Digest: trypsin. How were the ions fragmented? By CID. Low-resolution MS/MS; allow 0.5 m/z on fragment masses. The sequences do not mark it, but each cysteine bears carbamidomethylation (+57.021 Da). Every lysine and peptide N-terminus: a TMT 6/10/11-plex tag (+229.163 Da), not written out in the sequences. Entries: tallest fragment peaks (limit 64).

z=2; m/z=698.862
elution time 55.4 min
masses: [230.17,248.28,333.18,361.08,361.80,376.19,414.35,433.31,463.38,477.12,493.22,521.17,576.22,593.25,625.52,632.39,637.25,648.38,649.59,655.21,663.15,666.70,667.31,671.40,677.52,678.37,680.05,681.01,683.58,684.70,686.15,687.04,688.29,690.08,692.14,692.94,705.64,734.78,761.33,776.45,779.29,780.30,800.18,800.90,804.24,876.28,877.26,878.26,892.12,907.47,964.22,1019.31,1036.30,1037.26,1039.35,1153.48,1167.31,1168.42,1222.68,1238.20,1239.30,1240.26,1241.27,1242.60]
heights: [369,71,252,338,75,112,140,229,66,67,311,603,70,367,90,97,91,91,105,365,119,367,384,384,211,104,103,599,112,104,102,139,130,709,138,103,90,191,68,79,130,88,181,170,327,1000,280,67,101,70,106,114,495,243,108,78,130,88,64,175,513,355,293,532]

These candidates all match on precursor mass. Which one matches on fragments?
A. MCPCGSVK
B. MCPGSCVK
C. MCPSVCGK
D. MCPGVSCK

C, sequence MCPSVCGK.

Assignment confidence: 99%
Fragment assignments: y1 (376.19) | y2 (433.31) | y3 (593.25) | y4 (692.14) | y5 (779.29) | y6 (876.28) | y7 (1036.30) | b1 (361.08) | b2 (521.17) | b5 (804.24) | b6 (964.22) | y3-NH3 (576.22) | y5-H2O (761.33) | a1 (333.18) | a2 (493.22) | parent-H2O^2 (690.08) | y6+i (877.26) | y7+i (1037.26)